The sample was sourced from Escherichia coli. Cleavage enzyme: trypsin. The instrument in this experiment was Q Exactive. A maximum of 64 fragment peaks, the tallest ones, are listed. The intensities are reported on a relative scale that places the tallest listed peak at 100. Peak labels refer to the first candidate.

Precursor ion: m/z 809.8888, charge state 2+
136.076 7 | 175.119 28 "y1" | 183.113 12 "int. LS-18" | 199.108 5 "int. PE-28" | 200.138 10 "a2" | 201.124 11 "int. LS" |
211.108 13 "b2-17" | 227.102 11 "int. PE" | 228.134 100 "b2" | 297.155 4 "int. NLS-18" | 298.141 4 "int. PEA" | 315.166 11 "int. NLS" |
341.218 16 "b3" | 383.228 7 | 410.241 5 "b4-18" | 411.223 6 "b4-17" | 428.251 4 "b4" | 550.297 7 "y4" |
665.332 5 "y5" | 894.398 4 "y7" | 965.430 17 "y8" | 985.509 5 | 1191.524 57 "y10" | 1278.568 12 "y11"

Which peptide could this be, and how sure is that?
LNLSPEANDDFLDR
Conf.: 99%